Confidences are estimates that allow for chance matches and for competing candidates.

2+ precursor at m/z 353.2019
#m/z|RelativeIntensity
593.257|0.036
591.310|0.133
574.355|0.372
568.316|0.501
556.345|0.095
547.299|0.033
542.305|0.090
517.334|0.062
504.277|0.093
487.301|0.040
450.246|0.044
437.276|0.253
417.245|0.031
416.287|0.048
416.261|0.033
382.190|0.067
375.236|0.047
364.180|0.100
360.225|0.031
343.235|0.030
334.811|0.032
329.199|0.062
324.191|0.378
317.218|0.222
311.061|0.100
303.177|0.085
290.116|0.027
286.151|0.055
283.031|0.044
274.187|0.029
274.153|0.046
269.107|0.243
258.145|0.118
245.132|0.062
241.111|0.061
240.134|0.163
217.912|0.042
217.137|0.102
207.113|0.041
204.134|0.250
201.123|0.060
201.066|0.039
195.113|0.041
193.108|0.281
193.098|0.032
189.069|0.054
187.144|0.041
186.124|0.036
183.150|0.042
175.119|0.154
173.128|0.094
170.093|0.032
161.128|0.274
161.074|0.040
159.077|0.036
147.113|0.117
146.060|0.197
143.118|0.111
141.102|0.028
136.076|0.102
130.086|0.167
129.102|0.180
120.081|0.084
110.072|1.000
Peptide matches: {"MGTVIGK": "99%"}
Calculated mass: 704.3891 Da | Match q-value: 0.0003 | Protein match: PolyC-binding proteins alphaCP-1 and related KH domain proteins (A0A0F7SRG1) | Protein positions: 212-218 | Neutral mass: 704.389 Da
Assigned peaks: 129.102 is y1-H2O, 130.086 is y1-NH3, 147.113 is y1, 161.074 is a2, 186.124 is y2-H2O, 189.069 is b2, 204.134 is y2, 290.116 is b3, 317.218 is y3, 416.287 is y4, 517.334 is y5, 556.345 is y6-H2O, 574.355 is y6

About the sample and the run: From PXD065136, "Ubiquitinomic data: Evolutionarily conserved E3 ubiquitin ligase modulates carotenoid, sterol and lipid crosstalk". This one is from Phaffia rhodozyma. Sample details: strain: CBS 6938; material: cells; time: 12 h culture; extract: K-ε-GG ubiquitin remnant peptide enrichment. Digestion: trypsin. Note that the data were acquired on Q Exactive HF-X with HCD fragmentation.